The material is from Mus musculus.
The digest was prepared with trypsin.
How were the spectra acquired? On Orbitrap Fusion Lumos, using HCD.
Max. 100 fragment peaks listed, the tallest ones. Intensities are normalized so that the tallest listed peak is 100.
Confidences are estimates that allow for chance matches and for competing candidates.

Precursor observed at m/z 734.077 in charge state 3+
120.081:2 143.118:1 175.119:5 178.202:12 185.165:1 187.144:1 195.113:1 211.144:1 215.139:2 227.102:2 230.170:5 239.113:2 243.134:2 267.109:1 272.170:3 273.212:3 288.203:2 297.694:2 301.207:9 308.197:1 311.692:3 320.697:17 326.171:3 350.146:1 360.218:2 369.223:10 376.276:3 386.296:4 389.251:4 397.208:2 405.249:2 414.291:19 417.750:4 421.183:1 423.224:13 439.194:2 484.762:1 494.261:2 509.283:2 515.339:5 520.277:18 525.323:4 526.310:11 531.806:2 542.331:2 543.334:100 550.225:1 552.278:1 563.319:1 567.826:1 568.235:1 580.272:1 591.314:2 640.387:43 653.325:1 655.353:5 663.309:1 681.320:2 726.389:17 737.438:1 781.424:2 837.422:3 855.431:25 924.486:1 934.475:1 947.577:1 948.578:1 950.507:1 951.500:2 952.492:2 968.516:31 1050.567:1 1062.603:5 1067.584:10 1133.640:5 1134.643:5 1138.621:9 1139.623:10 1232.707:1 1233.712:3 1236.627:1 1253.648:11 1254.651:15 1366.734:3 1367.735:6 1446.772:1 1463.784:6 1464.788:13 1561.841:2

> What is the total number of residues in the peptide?
It has 18 residues.

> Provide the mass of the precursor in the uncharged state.
2199.209 Da [(m/z − 1.00728) × 3].

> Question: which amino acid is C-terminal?
R, that is, arginine.

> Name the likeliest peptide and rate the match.
[TMT6plex]-AIEPPPLDAVIEAEHTLR
Est. probability: 99%

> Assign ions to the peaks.
175.119 = y1 +R, 288.203 = y2 +L, 389.251 = y3 +T, 526.310 = y4 +H, 655.353 = y5 +E, 726.389 = y6 +A, 855.431 = y7 +E, 968.516 = y8 +I, 484.762 = y8++, 1067.584 = y9 +V, 1138.621 = y10 +A, 1253.648 = y11 +D, 1366.734 = y12 +L, 1463.784 = y13 +P, 950.507 = y17++, 301.207 = b1 +[TMT6plex]-A, 414.291 = b2 +I, 543.334 = b3 +E, 640.387 = b4 +P, 737.438 = b5 +P, 947.577 = b7 +PL, 1062.603 = b8 +D, 1133.640 = b9 +A, 1232.707 = b10 +V, 509.283 = y4-NH3, 837.422 = y7-H2O, 1050.567 = y9-NH3, 1236.627 = y11-NH3, 525.323 = b3-H2O, 273.212 = a1, 386.296 = a2, 515.339 = a3, 187.144 = internal TL-CO, 195.113 = internal PP, 211.144 = internal PL, 215.139 = internal TL, 227.102 = internal EP, 239.113 = internal HT, 243.134 = internal IE, 267.109 = internal EH, 308.197 = internal PPL, 326.171 = internal PLD, 397.208 = internal PLDA, 405.249 = internal PPPL, 423.224 = internal PPLD, 439.194 = internal AEHT, 494.261 = internal PPLDA, 520.277 = internal PPPLD, 591.314 = internal PPPLDA, 230.170 = intact tag, 948.578 = b7 iso1, 1134.643 = b9 iso1, 1139.623 = y10 iso1, 1254.651 = y11 iso1

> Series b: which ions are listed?
b1, b2, b3, b4, b5, b7, b8, b9 and b10.

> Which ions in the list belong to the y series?
y1, y2, y3, y4, y5, y6, y7, y8, y9, y10, y11, y12, y13 and y17.